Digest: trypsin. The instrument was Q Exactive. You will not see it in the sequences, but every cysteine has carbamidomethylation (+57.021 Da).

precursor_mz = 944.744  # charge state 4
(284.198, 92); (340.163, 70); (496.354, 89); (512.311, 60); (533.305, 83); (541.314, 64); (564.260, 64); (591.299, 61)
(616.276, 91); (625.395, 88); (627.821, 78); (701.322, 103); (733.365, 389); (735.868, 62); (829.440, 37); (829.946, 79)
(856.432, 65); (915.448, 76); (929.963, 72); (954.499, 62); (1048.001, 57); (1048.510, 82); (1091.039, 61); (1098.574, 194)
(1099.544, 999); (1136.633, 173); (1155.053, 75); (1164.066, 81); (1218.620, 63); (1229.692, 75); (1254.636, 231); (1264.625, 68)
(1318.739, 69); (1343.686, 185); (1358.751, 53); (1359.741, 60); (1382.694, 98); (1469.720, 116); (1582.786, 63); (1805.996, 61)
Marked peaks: 1099.544 -> y20^2+, 733.365 -> y20^3+, 1254.636 -> y10, 1136.633 -> b12, 1469.720 -> y13, 701.322 -> y5, 1382.694 -> y12, 284.198 -> b3, 616.276 -> int(PGGQFE), 496.354 -> b5, 625.395 -> b6, 1164.066 -> y21^2+, 627.821 -> y10^2+, 915.448 -> y7, 1155.053 -> y21-H2O^2+, 929.963 -> y16^2+, 340.163 -> int(PGGQ), 1318.739 -> b14-H2O, 856.432 -> y15^2+, 564.260 -> y4, 1091.039 -> y20-NH3^2+
Peptide call: IIGLVEPTGQGAISLEPGGQFELSGAPLETIHQTCR
ID confidence: fairly confident
Also possible: none in contention
Modified residues: only the fixed ones
Calculated monoisotopic mass: 3774.9251 Da
Explained intensity: 68%
Backbone bonds with an ion: 14 of 35
Neutral mass: 3774.947 Da
Residues the ladder does not order: I1-G3, L4-V5, P7-A12, I13-L15, P17-Q20, E22-L23, G25-A26, P27-E29, T30-I31, Q33-R36